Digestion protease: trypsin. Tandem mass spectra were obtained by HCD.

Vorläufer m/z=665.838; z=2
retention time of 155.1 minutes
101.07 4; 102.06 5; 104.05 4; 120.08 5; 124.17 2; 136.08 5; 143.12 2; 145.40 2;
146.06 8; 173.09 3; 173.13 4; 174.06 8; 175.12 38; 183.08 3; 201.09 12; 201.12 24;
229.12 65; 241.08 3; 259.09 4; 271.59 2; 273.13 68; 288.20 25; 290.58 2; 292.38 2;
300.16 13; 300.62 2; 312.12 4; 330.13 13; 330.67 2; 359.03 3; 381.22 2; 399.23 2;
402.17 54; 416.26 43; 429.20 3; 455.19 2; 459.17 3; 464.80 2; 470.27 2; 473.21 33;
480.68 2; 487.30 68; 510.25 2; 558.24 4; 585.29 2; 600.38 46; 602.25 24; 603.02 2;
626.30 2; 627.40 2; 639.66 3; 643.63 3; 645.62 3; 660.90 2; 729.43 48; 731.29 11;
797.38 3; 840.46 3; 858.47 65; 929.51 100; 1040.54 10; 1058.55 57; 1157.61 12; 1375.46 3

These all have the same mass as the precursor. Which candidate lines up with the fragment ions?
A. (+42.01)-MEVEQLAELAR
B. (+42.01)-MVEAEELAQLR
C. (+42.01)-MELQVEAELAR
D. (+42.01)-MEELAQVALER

Best fit: B
Ion matches (b and y): 5 for A, 16 for B, 3 for C and 3 for D.

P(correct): 99%
Fragment matches: 929.51 -> y8 | 487.30 -> y4 | 273.13 -> b2 | 229.12 -> internal VE | 858.47 -> y7 | 1058.55 -> y9 | 402.17 -> b3 | 729.43 -> y6 | 600.38 -> y5 | 416.26 -> y3 | 175.12 -> y1 | 473.21 -> b4 | 288.20 -> y2 | 602.25 -> b5 | 201.12 -> internal VE-CO | 300.16 -> internal VEA | 330.13 -> internal EAE | 1157.61 -> y10 | 201.09 -> internal EA | 731.29 -> b6 | 1040.54 -> y9-H2O | 146.06 -> a1 | 174.06 -> b1 | 102.06 -> Imm-E | 104.05 -> Imm-M | 312.12 -> internal EAE-H2O | 259.09 -> internal EE | 101.07 -> Imm-Q | 459.17 -> internal EAEE | 429.20 -> internal VEAE | 183.08 -> internal EA-H2O | 840.46 -> y7-H2O | 173.09 -> internal EA-CO | 241.08 -> internal EE-H2O | 470.27 -> y4-NH3 | 399.23 -> y3-NH3 | 455.19 -> b4-H2O